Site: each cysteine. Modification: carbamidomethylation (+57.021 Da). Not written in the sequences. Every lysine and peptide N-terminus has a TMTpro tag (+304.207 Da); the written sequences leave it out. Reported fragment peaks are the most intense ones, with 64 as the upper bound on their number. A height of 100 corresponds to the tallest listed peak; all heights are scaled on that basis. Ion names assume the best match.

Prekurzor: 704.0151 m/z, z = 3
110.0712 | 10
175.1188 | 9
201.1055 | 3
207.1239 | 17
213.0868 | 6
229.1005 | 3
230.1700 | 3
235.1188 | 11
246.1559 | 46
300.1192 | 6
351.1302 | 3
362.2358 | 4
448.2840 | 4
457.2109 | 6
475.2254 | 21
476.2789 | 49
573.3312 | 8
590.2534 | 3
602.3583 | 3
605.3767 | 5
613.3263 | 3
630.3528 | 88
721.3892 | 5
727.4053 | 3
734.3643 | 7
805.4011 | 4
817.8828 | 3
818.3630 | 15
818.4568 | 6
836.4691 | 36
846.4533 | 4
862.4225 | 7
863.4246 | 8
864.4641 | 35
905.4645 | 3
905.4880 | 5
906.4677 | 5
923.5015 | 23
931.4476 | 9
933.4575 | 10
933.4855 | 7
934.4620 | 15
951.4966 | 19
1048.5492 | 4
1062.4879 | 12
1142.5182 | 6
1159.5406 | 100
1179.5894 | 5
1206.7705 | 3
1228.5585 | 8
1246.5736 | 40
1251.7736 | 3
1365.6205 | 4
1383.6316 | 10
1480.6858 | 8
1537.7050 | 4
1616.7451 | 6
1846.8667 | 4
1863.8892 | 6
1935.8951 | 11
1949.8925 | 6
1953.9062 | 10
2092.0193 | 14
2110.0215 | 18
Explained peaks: y1 at 175.12, y2 at 246.16, y4 at 475.23, y5 at 590.25, y7 at 818.36, y8 at 931.45, y9 at 1062.49, y10 at 1159.54, y11 at 1246.57, y12 at 1383.63, y13 at 1480.69, y14 at 1537.71, y15++ at 817.88, b1 at 362.24, b2 at 476.28, b3 at 573.33, b4 at 630.35, b5 at 727.41, b6 at 864.46, b7 at 951.50, b8 at 1048.55, b9 at 1179.59, y4-H2O at 457.21, y10-NH3 at 1142.52, y11-H2O at 1228.56, y12-H2O at 1365.62, y15-H2O at 1616.75, b4-NH3 at 613.33, b6-H2O at 846.45, b7-H2O at 933.49, b7-NH3 at 934.46, b15-H2O at 1846.87, a2 at 448.28, a4 at 602.36, a6 at 836.47, a7 at 923.50, precursor at 2110.02, int(PM-CO) at 201.11, int(PH-CO) at 207.12, int(PM) at 229.10, int(PH) at 235.12, H immonium at 110.07
Top hit: GNPGPHSPMLDLDNDAR
Reliability: 99%
Mods: only the fixed ones
Formula: C82[13C]7H141N25[15N]2O30S
Monoisotopic mass: 2109.0234 Da
Precursor error: +0.0 ppm
Bonds covered: 14 of 16
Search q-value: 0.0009
Taxon: Rattus norvegicus
Neutral mass: 2109.023 Da

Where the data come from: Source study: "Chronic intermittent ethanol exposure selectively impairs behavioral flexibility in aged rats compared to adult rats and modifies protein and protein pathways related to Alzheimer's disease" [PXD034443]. Origin (species): Rattus norvegicus. Experimental condition: material: hippocampus; time: young adult (8 weeks old at start); tmt mix: ethanol gavage and water gavage rats; fraction: 15. For digestion, trypsin was used. Instrument = Q Exactive HF.